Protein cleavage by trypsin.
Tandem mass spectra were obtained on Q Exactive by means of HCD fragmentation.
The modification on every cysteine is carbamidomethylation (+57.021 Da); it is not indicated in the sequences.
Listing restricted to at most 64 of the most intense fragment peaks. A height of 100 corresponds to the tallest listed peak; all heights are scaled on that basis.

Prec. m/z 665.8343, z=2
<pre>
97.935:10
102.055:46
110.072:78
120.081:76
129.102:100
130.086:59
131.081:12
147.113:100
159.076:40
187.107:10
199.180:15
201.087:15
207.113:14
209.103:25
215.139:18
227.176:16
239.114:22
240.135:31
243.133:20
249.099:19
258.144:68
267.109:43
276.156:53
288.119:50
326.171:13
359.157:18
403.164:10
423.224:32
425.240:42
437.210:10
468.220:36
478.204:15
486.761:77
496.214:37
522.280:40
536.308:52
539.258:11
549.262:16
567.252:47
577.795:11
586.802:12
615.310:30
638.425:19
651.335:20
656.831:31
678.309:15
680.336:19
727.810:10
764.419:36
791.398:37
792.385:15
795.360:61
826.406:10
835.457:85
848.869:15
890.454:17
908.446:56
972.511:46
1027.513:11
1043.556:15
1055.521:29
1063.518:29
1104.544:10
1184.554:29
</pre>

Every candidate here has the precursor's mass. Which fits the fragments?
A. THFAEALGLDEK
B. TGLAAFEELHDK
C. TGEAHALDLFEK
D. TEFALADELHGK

TGEAHALDLFEK (C). Series b and y, matched ions: 6 for A, 5 for B, 23 for C and 3 for D.

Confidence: 99%
Assignments: y1 +K at 147.113, y2 +E at 276.156, y3 +F at 423.224, y4 +L at 536.308, y5 +D at 651.335, y6 +L at 764.419, y7 +A at 835.457, y8 +H at 972.511, y8^2 at 486.761, y9 +A at 1043.556, y9^2 at 522.280, y10^2 +E at 586.802, y11^2 +G at 615.310, b2 +TG at 159.076, b3 +E at 288.119, b4 +A at 359.157, b5 +H at 496.214, b6 +A at 567.252, b7 +L at 680.336, b8 +D at 795.360, b9 +L at 908.446, b10 +F at 1055.521, b11 +E at 1184.554, y1-H2O at 129.102, y1-NH3 at 130.086, y2-H2O at 258.144, y10-H2O^2 at 577.795, b5-H2O at 478.204, a2 at 131.081, a5 at 468.220, a6 at 539.258, p-H2O^2 at 656.831, internal EA at 201.087, internal AH at 209.103, imm E at 102.055, imm H at 110.072, imm F at 120.081